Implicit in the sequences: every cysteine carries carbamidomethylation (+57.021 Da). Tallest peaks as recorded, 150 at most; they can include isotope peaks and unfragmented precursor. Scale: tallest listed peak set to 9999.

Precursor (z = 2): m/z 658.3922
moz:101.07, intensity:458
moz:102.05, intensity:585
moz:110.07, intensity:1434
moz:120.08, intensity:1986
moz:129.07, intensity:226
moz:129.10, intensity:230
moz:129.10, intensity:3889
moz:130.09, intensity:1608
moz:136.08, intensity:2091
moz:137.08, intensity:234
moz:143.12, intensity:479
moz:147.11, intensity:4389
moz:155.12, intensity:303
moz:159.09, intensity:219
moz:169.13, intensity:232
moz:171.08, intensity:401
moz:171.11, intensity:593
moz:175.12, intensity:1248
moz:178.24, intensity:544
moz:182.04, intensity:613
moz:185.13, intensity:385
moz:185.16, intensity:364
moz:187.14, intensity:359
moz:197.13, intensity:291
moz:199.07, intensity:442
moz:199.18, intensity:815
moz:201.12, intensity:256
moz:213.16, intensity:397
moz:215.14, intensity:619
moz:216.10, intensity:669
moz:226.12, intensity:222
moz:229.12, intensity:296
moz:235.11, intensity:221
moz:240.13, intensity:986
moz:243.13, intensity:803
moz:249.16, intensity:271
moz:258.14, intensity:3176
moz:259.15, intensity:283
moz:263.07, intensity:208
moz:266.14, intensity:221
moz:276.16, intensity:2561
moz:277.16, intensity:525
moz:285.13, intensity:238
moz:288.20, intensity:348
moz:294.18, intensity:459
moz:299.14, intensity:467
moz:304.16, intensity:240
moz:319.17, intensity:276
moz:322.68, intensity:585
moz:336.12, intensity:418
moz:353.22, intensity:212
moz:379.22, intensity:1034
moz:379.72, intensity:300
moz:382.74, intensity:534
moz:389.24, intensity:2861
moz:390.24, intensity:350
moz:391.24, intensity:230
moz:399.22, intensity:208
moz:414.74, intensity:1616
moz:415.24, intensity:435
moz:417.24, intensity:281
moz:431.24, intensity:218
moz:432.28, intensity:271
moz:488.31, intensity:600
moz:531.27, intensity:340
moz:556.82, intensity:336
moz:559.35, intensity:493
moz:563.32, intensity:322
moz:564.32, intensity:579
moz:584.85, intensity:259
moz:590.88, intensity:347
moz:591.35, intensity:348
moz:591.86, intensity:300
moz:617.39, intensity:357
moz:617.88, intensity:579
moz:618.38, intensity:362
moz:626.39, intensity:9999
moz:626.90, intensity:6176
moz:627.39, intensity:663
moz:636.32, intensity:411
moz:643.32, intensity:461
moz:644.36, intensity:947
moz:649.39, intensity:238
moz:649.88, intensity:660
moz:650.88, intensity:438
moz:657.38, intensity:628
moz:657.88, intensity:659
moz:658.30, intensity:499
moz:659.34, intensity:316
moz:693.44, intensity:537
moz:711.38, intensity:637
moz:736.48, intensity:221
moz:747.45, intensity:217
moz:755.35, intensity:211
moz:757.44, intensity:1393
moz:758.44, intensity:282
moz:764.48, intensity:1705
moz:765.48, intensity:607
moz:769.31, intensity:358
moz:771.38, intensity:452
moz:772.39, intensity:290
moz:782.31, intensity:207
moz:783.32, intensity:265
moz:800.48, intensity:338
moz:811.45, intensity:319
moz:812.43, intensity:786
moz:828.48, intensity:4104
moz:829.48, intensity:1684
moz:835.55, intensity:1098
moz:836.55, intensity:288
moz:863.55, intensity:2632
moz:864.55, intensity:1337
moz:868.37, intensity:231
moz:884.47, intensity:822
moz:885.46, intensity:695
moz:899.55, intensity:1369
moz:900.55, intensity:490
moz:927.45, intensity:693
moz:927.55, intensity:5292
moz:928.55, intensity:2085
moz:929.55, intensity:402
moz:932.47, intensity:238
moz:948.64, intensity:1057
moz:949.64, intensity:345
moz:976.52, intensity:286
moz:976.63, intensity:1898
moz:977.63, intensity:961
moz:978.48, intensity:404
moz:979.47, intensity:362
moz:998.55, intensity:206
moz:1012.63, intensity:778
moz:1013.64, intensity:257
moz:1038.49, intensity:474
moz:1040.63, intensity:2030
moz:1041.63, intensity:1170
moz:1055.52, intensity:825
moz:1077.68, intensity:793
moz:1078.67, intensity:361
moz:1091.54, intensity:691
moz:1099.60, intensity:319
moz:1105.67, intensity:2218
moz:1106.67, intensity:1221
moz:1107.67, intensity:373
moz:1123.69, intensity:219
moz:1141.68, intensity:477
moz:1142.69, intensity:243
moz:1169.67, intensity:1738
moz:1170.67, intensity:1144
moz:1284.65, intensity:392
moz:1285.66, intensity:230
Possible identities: {"RLNM(ox)LLAVLEK": "99%"}
Modified residues: oxidation on M4
Formula: C58H106N16O16S
Calculated mass: 1314.7693 Da
Bonds covered: 7 of 10
Taxon: Prevotella intermedia
Neutral mass: 1314.770 Da
Order taken from the database: R1-M4
Fragment matches: {"147.11": "y1", "276.16": "y2", "389.24": "y3", "488.31": "y4", "559.35": "y5", "531.27": "b4", "644.36": "b5", "322.68": "b5(2+)", "757.44": "b6", "379.22": "b6(2+)", "828.48": "b7", "414.74": "b7(2+)", "927.55": "b8", "1040.63": "b9", "1169.67": "b10", "129.10": "y1-H2O", "130.09": "y1-NH3", "258.14": "y2-H2O", "693.44": "b6-CH4SO", "764.48": "b7-CH4SO", "811.45": "b7-NH3", "863.55": "b8-CH4SO", "976.63": "b9-CH4SO", "1105.67": "b10-CH4SO", "800.48": "a7", "899.55": "a8", "1012.63": "a9", "1141.68": "a10", "626.39": "precursor-CH4SO(2+)", "649.39": "precursor-H2O(2+)", "649.88": "precursor-NH3(2+)", "102.05": "imm E", "259.15": "y2-H2O isotope", "277.16": "y2 isotope", "379.72": "b6(2+) isotope", "390.24": "y3 isotope", "415.24": "b7(2+) isotope", "626.90": "precursor-CH4SO(2+) isotope", "627.39": "precursor-CH4SO(2+) 2nd isotope", "758.44": "b6 isotope", "765.48": "b7-CH4SO isotope", "829.48": "b7 isotope", "864.55": "b8-CH4SO isotope", "900.55": "a8 isotope", "928.55": "b8 isotope", "929.55": "b8 2nd isotope", "977.63": "b9-CH4SO isotope", "1013.64": "a9 isotope", "1041.63": "b9 isotope", "1106.67": "b10-CH4SO isotope", "1107.67": "b10-CH4SO 2nd isotope", "1142.69": "a10 isotope", "1170.67": "b10 isotope"}
Probably mixed in: DM(ox)QDTFFIER [z=2] - y1 175.12, b2 263.07, y2 304.16, y3 417.24, y4 564.32, y5 711.38, y6 812.43, y8 1055.52

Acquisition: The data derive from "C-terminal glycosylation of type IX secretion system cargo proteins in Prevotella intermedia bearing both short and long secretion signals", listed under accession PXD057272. The sample is from Prevotella intermedia ATCC 25611 = DSM 20706. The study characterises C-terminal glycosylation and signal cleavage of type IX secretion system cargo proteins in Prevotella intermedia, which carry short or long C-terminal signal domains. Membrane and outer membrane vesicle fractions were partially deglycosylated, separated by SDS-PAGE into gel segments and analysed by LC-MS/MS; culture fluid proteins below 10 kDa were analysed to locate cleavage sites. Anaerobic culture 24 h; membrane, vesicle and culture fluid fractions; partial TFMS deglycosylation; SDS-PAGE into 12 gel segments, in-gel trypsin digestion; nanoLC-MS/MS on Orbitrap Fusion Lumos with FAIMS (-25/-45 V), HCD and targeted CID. Experimental condition: strain: ATCC 25611; medium: brain-heart infusion and tryptic soy broth with hemin, vitamin K and cysteine; time: 24 h growth. Protease used: trypsin. MS used: Orbitrap Fusion Lumos.